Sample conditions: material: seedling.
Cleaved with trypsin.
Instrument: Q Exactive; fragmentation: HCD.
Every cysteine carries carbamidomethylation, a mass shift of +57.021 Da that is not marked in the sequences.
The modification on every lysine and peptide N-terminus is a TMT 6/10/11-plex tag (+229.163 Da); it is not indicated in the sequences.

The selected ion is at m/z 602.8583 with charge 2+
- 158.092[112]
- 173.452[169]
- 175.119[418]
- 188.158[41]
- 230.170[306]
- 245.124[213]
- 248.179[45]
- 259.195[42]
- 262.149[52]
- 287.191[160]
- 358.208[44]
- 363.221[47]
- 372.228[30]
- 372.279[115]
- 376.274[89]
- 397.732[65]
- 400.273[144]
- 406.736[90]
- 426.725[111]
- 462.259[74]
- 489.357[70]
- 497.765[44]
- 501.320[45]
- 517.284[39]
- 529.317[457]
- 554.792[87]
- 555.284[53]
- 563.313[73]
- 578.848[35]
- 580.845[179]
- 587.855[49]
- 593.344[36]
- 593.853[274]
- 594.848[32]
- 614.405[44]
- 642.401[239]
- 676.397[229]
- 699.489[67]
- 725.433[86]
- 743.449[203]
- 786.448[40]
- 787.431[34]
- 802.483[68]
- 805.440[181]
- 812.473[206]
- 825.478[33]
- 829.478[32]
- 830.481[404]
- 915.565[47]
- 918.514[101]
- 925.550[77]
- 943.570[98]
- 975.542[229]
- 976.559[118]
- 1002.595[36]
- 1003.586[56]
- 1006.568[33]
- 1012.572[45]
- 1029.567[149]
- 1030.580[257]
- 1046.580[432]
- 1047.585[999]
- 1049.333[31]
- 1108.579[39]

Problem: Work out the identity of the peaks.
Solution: 175.119 [y(1)]; 262.149 [y(2)]; 563.313 [y(5)]; 676.397 [y(6)]; 805.440 [y(7)]; 918.514 [y(8)]; 287.191 [b(1)]; 400.273 [b(2)]; 529.317 [b(3)]; 642.401 [b(4)]; 743.449 [b(5)]; 830.481 [b(6)]; 943.570 [b(7)]; 158.092 [y(1)-NH3]; 245.124 [y(2)-NH3]; 358.208 [y(3)-NH3]; 787.431 [y(7)-H2O]; 725.433 [b(5)-H2O]; 812.473 [b(6)-H2O]; 925.550 [b(7)-H2O]; 259.195 [a(1)]; 372.279 [a(2)]; 501.320 [a(3)]; 614.405 [a(4)]; 802.483 [a(6)]; 915.565 [a(7)]; 593.853 [prec-H2O 2+]; 230.170 [intact tag]

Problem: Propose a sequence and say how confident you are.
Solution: GIEITSLSR
P(correct): 0.90
Alternatives: none in contention

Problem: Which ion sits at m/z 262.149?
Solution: What appears at m/z 262.149 is y(2), namely the last 2 residues (SR), charge 1+.

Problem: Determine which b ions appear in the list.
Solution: b1, b2, b3, b4, b5, b6 and b7.